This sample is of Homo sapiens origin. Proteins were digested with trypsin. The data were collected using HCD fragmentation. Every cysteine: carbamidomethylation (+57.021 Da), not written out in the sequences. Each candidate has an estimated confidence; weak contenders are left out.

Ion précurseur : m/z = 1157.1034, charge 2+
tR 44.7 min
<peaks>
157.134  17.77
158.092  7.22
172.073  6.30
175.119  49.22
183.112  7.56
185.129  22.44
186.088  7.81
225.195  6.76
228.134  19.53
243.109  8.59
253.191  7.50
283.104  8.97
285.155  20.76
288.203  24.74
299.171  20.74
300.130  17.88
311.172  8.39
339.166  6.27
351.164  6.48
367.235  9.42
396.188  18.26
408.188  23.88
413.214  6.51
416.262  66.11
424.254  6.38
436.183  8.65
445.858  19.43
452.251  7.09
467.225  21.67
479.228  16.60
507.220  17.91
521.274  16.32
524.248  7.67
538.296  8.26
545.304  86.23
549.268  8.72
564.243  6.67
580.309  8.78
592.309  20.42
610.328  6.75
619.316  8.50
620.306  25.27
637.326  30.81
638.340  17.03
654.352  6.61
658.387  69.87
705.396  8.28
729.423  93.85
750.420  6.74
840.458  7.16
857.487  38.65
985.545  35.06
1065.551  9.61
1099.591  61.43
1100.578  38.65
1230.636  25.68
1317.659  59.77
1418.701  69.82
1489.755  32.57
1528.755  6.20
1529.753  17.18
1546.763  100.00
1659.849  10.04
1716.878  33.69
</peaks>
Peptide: LALNGQGLGATSMNQQALEQLR
Reliability: very strong
Theoretical neutral mass: 2312.1907 Da | Species: Homo sapiens | Neutral mass: 2312.192 Da
Assignments: 157.134 a2, 158.092 y1-NH3, 172.073 internal NG, 175.119 y1, 185.129 b2, 186.088 internal GQ, 228.134 internal LN, 243.109 internal NQ, 285.155 internal LNG, 288.203 y2, 299.171 internal ALN, 300.130 internal NGQ, 413.214 internal LNGQ, 416.262 y3, 452.251 b5-NH3, 545.304 y4, 580.309 b6-NH3, 637.326 b7-NH3, 654.352 b7, 658.387 y5, 729.423 y6, 750.420 b8-NH3, 840.458 y7-NH3, 857.487 y7, 985.545 y8, 1065.551 b12-H2O, 1099.591 y9, 1100.578 y21²⁺, 1230.636 y10, 1317.659 y11, 1418.701 y12, 1489.755 y13, 1528.755 y14-H2O, 1529.753 y14-NH3, 1546.763 y14, 1659.849 y15, 1716.878 y16